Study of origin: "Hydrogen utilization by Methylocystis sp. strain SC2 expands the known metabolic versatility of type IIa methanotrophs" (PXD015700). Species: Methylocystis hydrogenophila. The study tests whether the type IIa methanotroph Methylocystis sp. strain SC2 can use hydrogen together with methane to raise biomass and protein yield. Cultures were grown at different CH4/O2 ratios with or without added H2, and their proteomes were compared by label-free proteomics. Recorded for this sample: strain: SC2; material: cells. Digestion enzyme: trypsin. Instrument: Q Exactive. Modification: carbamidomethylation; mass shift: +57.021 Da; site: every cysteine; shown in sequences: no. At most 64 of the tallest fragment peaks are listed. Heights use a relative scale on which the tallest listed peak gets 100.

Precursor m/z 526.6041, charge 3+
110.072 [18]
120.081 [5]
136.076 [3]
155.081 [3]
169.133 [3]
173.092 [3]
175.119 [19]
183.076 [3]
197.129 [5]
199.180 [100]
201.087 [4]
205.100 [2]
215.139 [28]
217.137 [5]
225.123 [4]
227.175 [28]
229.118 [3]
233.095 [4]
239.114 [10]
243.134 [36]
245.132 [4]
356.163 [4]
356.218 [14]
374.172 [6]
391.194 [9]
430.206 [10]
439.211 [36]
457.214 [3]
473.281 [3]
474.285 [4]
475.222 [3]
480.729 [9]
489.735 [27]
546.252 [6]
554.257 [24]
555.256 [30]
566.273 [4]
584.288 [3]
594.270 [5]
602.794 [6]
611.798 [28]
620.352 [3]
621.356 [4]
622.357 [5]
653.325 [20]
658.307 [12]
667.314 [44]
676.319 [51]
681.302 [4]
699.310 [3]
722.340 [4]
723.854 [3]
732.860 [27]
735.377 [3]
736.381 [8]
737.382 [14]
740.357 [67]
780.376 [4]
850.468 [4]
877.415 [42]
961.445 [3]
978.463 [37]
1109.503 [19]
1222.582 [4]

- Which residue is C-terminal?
  Arginine, written R.

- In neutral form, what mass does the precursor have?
  By the relation M = (m/z − 1.00728) × 3, M is 1576.790 Da.

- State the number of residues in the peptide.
  13 residues.

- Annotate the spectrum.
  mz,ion
175.119,y1 +R
391.194,y3 +SE
554.257,y4 +Y
653.325,y5 +V
740.357,y6 +S
877.415,y7 +H
439.211,y7++
978.463,y8 +T
489.735,y8++
1109.503,y9 +M
555.256,y9++
1222.582,y10 +L
611.798,y10++
676.319,y11++ +E
732.860,y12++ +L
227.175,b2 +LL
356.218,b3 +E
722.340,y6-H2O
430.206,y7-H2O++
961.445,y8-NH3
480.729,y8-H2O++
546.252,y9-H2O++
602.794,y10-H2O++
667.314,y11-H2O++
723.854,y12-H2O++
199.180,a2
205.100,int MT-CO
215.139,int LE-CO
217.137,int LM-CO
225.123,int LE-H2O
233.095,int MT
239.114,int TH
243.134,int LE
245.132,int LM
356.163,int ELM-H2O
374.172,int ELM
475.222,int ELMT
110.072,H immonium
136.076,Y immonium

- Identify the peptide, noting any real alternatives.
  LLELMTHSVYSER [99%]

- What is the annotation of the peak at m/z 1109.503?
  The peak at m/z 1109.503 is assigned to y9, which represents the last 9 residues (MTHSVYSER), charge 1+.

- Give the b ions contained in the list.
  b2 and b3.

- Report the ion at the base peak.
  m/z 199.180 is identified as a2, representing the first 2 residues (LL), charge 1+, minus CO.